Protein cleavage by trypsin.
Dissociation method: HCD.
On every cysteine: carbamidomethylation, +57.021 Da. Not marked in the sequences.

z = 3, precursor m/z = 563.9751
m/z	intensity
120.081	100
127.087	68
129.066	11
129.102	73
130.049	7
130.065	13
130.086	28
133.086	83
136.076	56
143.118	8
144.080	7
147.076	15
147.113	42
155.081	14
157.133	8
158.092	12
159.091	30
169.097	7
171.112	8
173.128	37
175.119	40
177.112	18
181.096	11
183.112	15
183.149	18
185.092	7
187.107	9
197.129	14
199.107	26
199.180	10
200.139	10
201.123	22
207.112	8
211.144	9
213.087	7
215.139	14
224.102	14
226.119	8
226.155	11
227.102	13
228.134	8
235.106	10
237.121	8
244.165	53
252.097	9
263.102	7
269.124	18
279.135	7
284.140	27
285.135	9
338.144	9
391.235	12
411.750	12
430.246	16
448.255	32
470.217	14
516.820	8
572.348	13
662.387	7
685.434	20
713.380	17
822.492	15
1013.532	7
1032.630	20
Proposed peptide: IPEGCTPIHLNLVAR, probability 0.90
Calculated monoisotopic mass: 1688.9032 Da
Peak annotations: 158.092 is y1-NH3, 175.119 is y1, 183.149 is a2, 211.144 is b2, 411.750 is y7++, 516.820 is y9++, 572.348 is y5, 685.434 is y6, 822.492 is y7, 1032.630 is y9
Looks chimeric with: ISTYTIGPFK (2+), giving 147.113 is y1, 201.123 is b2, 391.235 is y3, 448.255 is y4, 662.387 is y6, 1013.532 is y9